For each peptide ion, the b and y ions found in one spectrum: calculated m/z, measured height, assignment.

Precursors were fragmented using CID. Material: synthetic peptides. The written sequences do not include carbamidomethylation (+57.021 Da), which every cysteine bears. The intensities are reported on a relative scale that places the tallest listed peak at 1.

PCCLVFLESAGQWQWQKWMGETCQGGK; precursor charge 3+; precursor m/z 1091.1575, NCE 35
1321.599	1.00 (y22²⁺)
1248.065	0.42 (y21²⁺)
1191.523	0.40 (y20²⁺)
1507.691	0.39 (y25²⁺)
1371.134	0.37 (y23²⁺)
1127.002	0.34 (y19²⁺)
1047.967	0.33 (y17²⁺)
1427.676	0.19 (y24²⁺)
836.357	0.18 (y8)
630.274	0.16 (b5)
1019.469	0.16 (b8)
1153.476	0.15 (y10)
955.427	0.11 (y15²⁺)
531.205	0.10 (b4)
777.342	0.10 (b6)
890.426	0.10 (b7)
967.397	0.10 (y9)
418.121	0.08 (b3)
650.293	0.08 (y6)
1362.618	0.07 (b12)
798.358	0.06 (y13²⁺)
862.388	0.06 (y14²⁺)
1281.571	0.06 (y11)
1587.706	0.05 (y26²⁺)
1595.709	0.04 (y13)
641.289	0.03 (y11²⁺)
779.335	0.03 (y7)
1218.558	0.03 (b19²⁺)
1311.590	0.03 (b21²⁺)
1409.630	0.03 (y12)
390.171	0.02 (y7²⁺)
549.245	0.02 (y5)
1059.998	0.02 (b17²⁺)
1083.486	0.02 (y18²⁺)
1106.501	0.02 (b9)
1177.538	0.02 (b10)
1362.114	0.02 (b22²⁺)
1548.697	0.02 (b13)
1676.756	0.02 (b14)
389.214	0.01 (y4)
418.682	0.01 (y8²⁺)
705.319	0.01 (y12²⁺)
1234.559	0.01 (b11)
1506.158	0.01 (b24²⁺)
1723.768	0.01 (y14)

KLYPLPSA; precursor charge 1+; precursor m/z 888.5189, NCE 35
615.386	1.00 (b5)
484.277	0.65 (y5)
647.340	0.42 (y6)
274.140	0.39 (y3)
387.224	0.29 (y4)
799.471	0.13 (b7)
405.250	0.12 (b3)
502.302	0.05 (b4)
760.424	0.05 (y7)
712.439	0.04 (b6)

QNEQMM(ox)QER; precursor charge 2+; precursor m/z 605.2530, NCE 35
579.255	1.00 (y4)
432.220	0.79 (y3)
484.202	0.50 (y7²⁺)
710.296	0.50 (y5)
838.355	0.43 (y6)
304.162	0.36 (y2)
631.250	0.29 (b5)
419.681	0.21 (y6²⁺)
355.652	0.14 (y5²⁺)
372.151	0.14 (b3)
541.224	0.14 (y8²⁺)
778.286	0.14 (b6)
967.397	0.14 (y7)
1035.387	0.14 (b8)

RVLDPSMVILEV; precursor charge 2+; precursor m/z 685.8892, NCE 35
1124.650	1.00 (b10)
627.350	0.69 (b11²⁺)
562.828	0.30 (b10²⁺)
668.373	0.24 (b6)
1011.566	0.18 (b9)
506.286	0.08 (b9²⁺)
898.482	0.08 (b8)
247.129	0.07 (y2)
572.365	0.06 (y5)
473.297	0.04 (y4)
484.288	0.04 (b4)
360.213	0.03 (y3)
799.413	0.03 (b7)
449.744	0.02 (b8²⁺)
887.491	0.02 (y8)
1253.692	0.02 (b11)
369.261	0.01 (b3)
581.341	0.01 (b5)
703.406	0.01 (y6)

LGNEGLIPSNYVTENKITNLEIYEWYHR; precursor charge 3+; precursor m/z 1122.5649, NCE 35
1335.153	1.00 (y21²⁺)
1391.695	0.17 (y22²⁺)
1476.748	0.08 (y24²⁺)
1066.510	0.03 (y7)
1104.558	0.03 (y17²⁺)
1448.237	0.03 (y23²⁺)
697.388	0.02 (b7)
953.426	0.02 (y6)
1055.024	0.02 (y16²⁺)
1286.627	0.02 (y20²⁺)
1195.553	0.01 (y8)
1523.728	0.01 (y11)
1596.288	0.01 (b27²⁺)

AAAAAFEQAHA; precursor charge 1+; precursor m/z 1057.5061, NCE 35
968.458	1.00 (b10)
831.400	0.53 (b9)
760.362	0.19 (b8)
915.432	0.12 (y9)
555.252	0.10 (y5)
632.304	0.10 (b7)
702.321	0.10 (y6)
986.469	0.09 (y10)
773.358	0.08 (y7)
844.395	0.05 (y8)
426.210	0.03 (y4)
356.193	0.02 (b5)
503.261	0.02 (b6)

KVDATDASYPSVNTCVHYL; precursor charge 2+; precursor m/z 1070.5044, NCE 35
1189.567	1.00 (y10)
951.442	0.57 (b9)
1005.482	0.51 (y8)
923.425	0.42 (b17²⁺)
1510.699	0.22 (y13)
1352.630	0.20 (y11)
906.414	0.16 (y7)
630.309	0.15 (b6)
1439.662	0.15 (y12)
1708.785	0.13 (b16)
1234.595	0.12 (b12)
788.378	0.09 (b8)
432.224	0.07 (y3)
701.346	0.07 (b7)
1625.726	0.06 (y14)
1006.457	0.05 (y18²⁺)
1348.638	0.05 (b13)
1797.811	0.05 (y16)
792.371	0.04 (y6)
1092.514	0.04 (y9)
691.323	0.03 (y5)
1048.495	0.03 (b10)
1449.686	0.03 (b14)
1726.774	0.03 (y15)
343.198	0.02 (b3)
515.282	0.02 (b5)
805.362	0.02 (b15²⁺)
1135.527	0.02 (b11)
1609.716	0.02 (b15)
1912.838	0.02 (y17)
531.293	0.01 (y4)

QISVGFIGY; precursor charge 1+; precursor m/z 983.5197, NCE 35
802.446	1.00 (b8)
745.424	0.66 (b7)
742.377	0.56 (y7)
655.345	0.26 (y6)
632.340	0.23 (b6)
556.277	0.14 (y5)
428.250	0.07 (b4)
485.272	0.07 (b5)
352.187	0.04 (y3)
499.255	0.04 (y4)
329.182	0.01 (b3)

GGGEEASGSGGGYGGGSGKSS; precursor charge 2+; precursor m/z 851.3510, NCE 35
799.358	1.00 (y9)
1201.508	0.99 (y15)
1114.476	0.92 (y14)
970.422	0.73 (y12)
636.295	0.64 (y8)
789.301	0.61 (b10)
1272.545	0.47 (y16)
913.401	0.36 (y11)
1057.454	0.31 (y13)
1066.407	0.30 (b13)
579.273	0.24 (y7)
588.226	0.23 (b7)
501.194	0.22 (b6)
732.279	0.19 (b9)
465.230	0.17 (y5)
794.330	0.16 (y19²⁺)
522.252	0.14 (y6)
1123.429	0.14 (b14)
1237.472	0.14 (b16)
755.314	0.13 (b19²⁺)
1324.504	0.13 (b17)
636.776	0.12 (y16²⁺)
1401.588	0.12 (y17)
430.157	0.11 (b5)
701.297	0.10 (y17²⁺)
1180.450	0.10 (b15)
645.247	0.09 (b8)
378.198	0.07 (y4)
903.344	0.07 (b12)
1381.525	0.07 (b18)
765.819	0.06 (y18²⁺)
301.114	0.04 (b4)
321.177	0.03 (y3)
822.840	0.03 (y20²⁺)
1509.620	0.02 (b19)
856.380	0.01 (y10)

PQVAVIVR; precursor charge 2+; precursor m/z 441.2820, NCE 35
656.445	1.00 (y6)
557.377	0.62 (y5)
226.119	0.55 (b2)
325.187	0.26 (b3)
486.340	0.17 (y4)
387.271	0.13 (y3)
784.504	0.10 (y7)
396.224	0.09 (b4)
175.119	0.07 (y1)
495.293	0.05 (b5)
274.187	0.04 (y2)
392.756	0.03 (y7²⁺)
608.377	0.02 (b6)
707.445	0.02 (b7)
328.726	0.01 (y6²⁺)

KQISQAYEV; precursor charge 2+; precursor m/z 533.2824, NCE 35
474.743	1.00 (b8²⁺)
819.436	0.50 (b7)
948.479	0.34 (b8)
410.192	0.22 (y3)
370.245	0.21 (b3)
656.373	0.21 (b6)
229.142	0.19 (b4²⁺)
696.320	0.17 (y6)
585.336	0.12 (b5)
247.129	0.11 (y2)
457.277	0.09 (b4)
481.229	0.08 (y4)
293.171	0.07 (b5²⁺)
609.288	0.04 (y5)
809.404	0.03 (y7)
257.161	0.01 (b2)